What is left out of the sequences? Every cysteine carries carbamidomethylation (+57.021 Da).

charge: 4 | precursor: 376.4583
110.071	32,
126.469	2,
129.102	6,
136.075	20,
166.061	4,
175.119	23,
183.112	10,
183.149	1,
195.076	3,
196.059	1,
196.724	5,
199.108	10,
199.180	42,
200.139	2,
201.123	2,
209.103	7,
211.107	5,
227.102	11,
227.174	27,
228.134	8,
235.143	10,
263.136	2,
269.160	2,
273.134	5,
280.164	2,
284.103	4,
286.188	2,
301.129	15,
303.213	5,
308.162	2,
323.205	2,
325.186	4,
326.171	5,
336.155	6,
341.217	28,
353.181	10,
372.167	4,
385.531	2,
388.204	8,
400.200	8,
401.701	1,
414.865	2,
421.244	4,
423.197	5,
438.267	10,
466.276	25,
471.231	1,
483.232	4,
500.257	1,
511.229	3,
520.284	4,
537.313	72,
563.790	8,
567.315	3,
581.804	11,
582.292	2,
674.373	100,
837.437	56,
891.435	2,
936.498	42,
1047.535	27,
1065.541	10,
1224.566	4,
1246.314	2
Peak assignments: 175.119 = y1 +R; 303.213 = y2 +K; 466.276 = y3 +Y; 537.313 = y4 +A; 269.160 = y4++; 674.373 = y5 +H; 837.437 = y6 +Y; 936.498 = y7 +V; 1065.541 = y8 +E; 581.804 = y9++ +P; 388.204 = y9+++; 227.174 = b2 +LL; 341.217 = b3 +N; 438.267 = b4 +P; 567.315 = b5 +E; 286.188 = y2-NH3; 520.284 = y4-NH3; 1047.535 = y8-H2O; 323.205 = b3-H2O; 421.244 = b4-NH3; 199.180 = a2; 199.108 = internal PE-CO; 200.139 = internal LN-CO; 209.103 = internal HA; 227.102 = internal PE; 228.134 = internal LN; 235.143 = internal VY-CO; 263.136 = internal VY; 273.134 = internal YH-CO; 301.129 = internal YH; 308.162 = internal PEV-H2O; 325.186 = internal LNP; 326.171 = internal PEV; 372.167 = internal YHA; 400.200 = internal VYH; 471.231 = internal VYHA; 500.257 = internal HAYK; 110.071 = immonium H; 136.075 = immonium Y
Call: LLNPEVYHAYKR 99%
PTMs: none; Elemental formula: C70H107N19O18; Mass error: -0.0 ppm; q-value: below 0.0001; Protein match: FAD-binding domain-containing protein (SMACR_07304, A0A8S8ZJW4); Protein positions: 85-96; Species: Sordaria macrospora; Precursor neutral mass: 1501.804 Da; Order not shown by the fragments: none

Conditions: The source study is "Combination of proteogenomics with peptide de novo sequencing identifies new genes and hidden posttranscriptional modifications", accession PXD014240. Sample organism: Sordaria macrospora. Sample details: strain: R19027 (wild type); genotype: wild type; genome: PRJNA391581; material: mycelium; time: 7 days; medium: BMM liquid medium; method: trypsin digestion, pH 8. The protease used was trypsin.